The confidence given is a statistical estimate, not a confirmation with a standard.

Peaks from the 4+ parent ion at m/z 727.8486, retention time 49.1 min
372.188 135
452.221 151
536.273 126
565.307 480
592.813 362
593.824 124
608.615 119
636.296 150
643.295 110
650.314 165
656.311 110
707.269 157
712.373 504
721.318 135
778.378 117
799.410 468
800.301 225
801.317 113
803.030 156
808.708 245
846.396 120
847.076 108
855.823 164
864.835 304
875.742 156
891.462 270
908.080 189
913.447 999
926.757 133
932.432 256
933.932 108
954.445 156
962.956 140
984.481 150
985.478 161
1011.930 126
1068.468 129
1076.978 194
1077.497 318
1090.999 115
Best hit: LGNSIGTLTAHDRDEENTANSFLNYR (90%)
PTMs: none
Formula: C122H190N38O45
Precursor mass error: -3.2 ppm
Bond coverage: 11 of 25
Source protein: Cadherin-17 (CDH17, Q12864)
Location: 355-380
Protein's organism: Homo sapiens
Measured neutral mass: 2907.365 Da
Order not fixed by the main ion series: G2-S4, G6-L8, T9-N17, N24-R26
Interpreted peaks:
372.19  b4+
452.22  y3+
565.31  y4+
608.62  b17+++
656.31  y11-NH3++
712.37  y5+
799.41  y6+
808.71  y21+++
846.40  y22+++
913.45  y7+
932.43  y25+++
954.45  b18-NH3++
962.96  b18++
984.48  y8+
985.48  y8+ 13C
1068.47  y18-NH3++
1076.98  y18++

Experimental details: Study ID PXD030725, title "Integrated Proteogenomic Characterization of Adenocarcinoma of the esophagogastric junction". This sample is of Homo sapiens origin. Sample conditions: material: esophagogastric junction tissue. The peptides come from proteins digested with trypsin. MS instrument: autoflex.